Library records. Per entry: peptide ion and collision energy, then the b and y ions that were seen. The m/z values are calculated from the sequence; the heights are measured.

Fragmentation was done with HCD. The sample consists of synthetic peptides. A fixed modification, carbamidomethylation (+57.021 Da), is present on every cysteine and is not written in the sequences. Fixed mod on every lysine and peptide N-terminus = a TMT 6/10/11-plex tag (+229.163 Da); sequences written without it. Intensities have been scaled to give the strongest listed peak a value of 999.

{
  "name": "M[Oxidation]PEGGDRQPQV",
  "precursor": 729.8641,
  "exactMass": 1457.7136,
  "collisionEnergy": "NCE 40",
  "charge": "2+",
  "ions": {"246.145": [70, "y2"],"343.198": [350, "y3"],"377.206": [280, "b1"],"471.256": [120, "y4"],"494.740": [50, "b7++"],"541.765": [30, "y10++"],"603.301": [40, "b3"],"627.357": [549, "y5"],"660.322": [10, "b4"],"717.344": [20, "b5"],"742.384": [40, "y6"],"799.406": [50, "y7"],"832.371": [30, "b6"],"856.427": [420, "y8"],"985.470": [90, "y9"],"1082.522": [999, "y10"]}
}

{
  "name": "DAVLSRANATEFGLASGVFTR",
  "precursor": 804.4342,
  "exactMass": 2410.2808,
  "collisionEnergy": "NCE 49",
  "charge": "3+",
  "ions": {"175.119": [619, "y1"],"276.167": [130, "y2"],"345.197": [579, "b1"],"416.234": [739, "b2"],"423.235": [90, "y3"],"436.264": [40, "b6++"],"471.782": [30, "b7++"],"515.303": [999, "b3"],"528.804": [60, "b8++"],"564.322": [40, "b9++"],"579.325": [90, "y5"],"614.846": [90, "b10++"],"628.387": [470, "b4"],"666.357": [100, "y6"],"679.367": [260, "b11++"],"715.419": [130, "b5"],"737.394": [110, "y7"],"752.901": [100, "b12++"],"781.412": [360, "b13++"],"837.954": [60, "b14++"],"850.478": [30, "y8"],"871.520": [30, "b6"],"873.473": [30, "b15++"],"907.500": [100, "y9"],"1054.568": [90, "y10"],"1183.611": [50, "y11"],"1357.727": [30, "b11"]}
}

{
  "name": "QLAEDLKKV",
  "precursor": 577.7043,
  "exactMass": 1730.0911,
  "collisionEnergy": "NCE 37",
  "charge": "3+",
  "ions": {"358.229": [321, "b1"],"416.805": [36, "y3++"],"471.313": [155, "b2"],"473.347": [999, "y4++"],"475.344": [119, "y2"],"530.860": [143, "y5++"],"542.350": [107, "b3"],"595.381": [59, "y6++"],"628.884": [71, "b7++"],"630.900": [214, "y7++"],"671.393": [71, "b4"],"687.442": [297, "y8++"],"786.419": [416, "b5"],"832.602": [12, "y3"],"899.504": [24, "b6"],"1060.713": [24, "y5"],"1189.756": [12, "y6"],"1260.793": [12, "y7"]}
}

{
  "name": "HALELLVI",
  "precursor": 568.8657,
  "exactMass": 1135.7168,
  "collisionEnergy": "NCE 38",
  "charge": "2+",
  "ions": {"132.102": [50, "y1"],"231.170": [180, "y2"],"340.700": [999, "b4++"],"367.229": [100, "b1"],"397.242": [629, "b5++"],"438.266": [200, "b2"],"453.784": [10, "b6++"],"551.350": [120, "b3"],"680.393": [879, "b4"],"793.477": [769, "b5"],"906.561": [250, "b6"],"1005.629": [10, "b7"]}
}

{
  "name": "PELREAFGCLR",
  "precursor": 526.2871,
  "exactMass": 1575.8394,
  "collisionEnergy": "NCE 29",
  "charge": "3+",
  "ions": {"175.119": [133, "y1"],"326.665": [20, "y5++"],"363.229": [102, "b4++"],"427.750": [41, "b5++"],"448.234": [10, "y3"],"456.266": [428, "b2"],"463.269": [20, "b6++"],"505.255": [82, "y4"],"536.803": [31, "b7++"],"561.298": [999, "y9++"],"565.314": [51, "b8++"],"569.350": [20, "b3"],"645.329": [133, "b9++"],"652.324": [61, "y5"],"701.871": [92, "b10++"],"723.361": [41, "y6"],"852.403": [51, "y7"]}
}

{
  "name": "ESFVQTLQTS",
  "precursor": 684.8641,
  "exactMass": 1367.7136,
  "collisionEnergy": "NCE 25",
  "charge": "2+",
  "ions": {"106.050": [55, "y1"],"207.098": [406, "y2"],"335.156": [417, "y3"],"359.213": [22, "b1"],"448.240": [33, "y4"],"549.288": [22, "y5"],"593.313": [187, "b3"],"692.382": [560, "b4"],"820.440": [768, "b5"],"921.488": [812, "b6"],"1034.572": [999, "b7"],"1162.631": [362, "b8"]}
}